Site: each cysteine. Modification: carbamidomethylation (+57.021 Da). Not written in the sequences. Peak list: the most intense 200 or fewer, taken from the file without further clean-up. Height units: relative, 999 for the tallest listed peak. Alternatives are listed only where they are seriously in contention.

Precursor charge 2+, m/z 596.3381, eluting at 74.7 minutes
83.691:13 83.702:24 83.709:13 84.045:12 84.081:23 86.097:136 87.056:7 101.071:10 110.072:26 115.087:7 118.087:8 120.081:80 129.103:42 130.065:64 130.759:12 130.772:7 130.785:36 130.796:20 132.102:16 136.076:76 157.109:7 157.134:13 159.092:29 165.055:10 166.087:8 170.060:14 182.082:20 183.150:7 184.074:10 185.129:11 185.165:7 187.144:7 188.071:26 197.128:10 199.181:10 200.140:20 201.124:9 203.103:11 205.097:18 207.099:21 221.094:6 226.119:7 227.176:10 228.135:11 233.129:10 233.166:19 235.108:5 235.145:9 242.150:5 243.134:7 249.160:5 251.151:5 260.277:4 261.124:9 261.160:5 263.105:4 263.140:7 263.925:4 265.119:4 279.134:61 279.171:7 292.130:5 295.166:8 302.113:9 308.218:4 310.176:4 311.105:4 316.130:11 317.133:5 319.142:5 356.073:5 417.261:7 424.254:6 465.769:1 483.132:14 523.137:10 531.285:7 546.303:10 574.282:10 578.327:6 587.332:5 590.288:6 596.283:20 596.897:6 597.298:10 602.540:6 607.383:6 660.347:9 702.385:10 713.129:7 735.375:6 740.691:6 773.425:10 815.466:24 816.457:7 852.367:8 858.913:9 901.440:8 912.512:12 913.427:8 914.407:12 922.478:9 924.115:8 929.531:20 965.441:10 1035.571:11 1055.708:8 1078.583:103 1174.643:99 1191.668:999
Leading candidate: unidentified

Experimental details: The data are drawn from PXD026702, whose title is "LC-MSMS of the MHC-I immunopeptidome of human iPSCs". Sample origin: Homo sapiens. These are peptides measured without any protease digest. Data acquired on Q Exactive HF.